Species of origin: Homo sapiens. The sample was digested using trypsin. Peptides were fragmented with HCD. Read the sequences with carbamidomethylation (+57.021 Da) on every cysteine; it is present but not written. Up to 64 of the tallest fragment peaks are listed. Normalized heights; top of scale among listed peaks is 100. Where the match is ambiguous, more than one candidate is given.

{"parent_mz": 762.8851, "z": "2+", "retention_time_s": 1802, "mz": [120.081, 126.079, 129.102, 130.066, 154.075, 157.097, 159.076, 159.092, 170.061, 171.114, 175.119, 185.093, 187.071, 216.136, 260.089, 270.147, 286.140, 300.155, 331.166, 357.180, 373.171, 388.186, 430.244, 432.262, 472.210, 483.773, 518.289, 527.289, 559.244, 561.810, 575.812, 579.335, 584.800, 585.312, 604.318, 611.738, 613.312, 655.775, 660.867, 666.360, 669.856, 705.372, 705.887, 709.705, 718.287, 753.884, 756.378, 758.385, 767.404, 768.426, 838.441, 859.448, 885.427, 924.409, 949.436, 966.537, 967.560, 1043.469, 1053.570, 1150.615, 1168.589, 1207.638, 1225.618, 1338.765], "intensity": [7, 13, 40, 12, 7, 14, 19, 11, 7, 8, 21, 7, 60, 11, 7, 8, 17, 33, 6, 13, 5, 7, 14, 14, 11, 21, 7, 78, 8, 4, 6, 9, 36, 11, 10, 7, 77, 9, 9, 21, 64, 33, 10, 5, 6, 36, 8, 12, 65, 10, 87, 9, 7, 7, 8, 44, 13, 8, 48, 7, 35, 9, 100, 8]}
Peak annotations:
175.119  y1
432.262  y4
666.360  y6
767.404  y7
838.441  y8
966.537  y9
483.773  y9(2+)
1053.570  y10
527.289  y10(2+)
1168.589  y11
584.800  y11(2+)
1225.618  y12
613.312  y12(2+)
669.856  y13(2+)
705.372  y14(2+)
187.071  b2
300.155  b3
357.180  b4
472.210  b5
559.244  b6
518.289  y10-18(2+)
159.076  a2
753.884  p-18(2+)
171.114  internal LG
216.136  internal SK
260.089  internal GN(deam)S
286.140  internal LGN(deam)
373.171  internal LGN(deam)S
388.186  internal GN(deam)SK
120.081  immonium F
Shortlist: {"DALGN(deam)SKATSFGSLR": 0.99}
Mods: deamidation on N5 | Calculated mass: 1523.7580 Da | Error: -1.5 ppm | Intensity explained: 75% | Source protein: Thyroglobulin (TG, P01266) | Residues: 1647-1661 | Species: Homo sapiens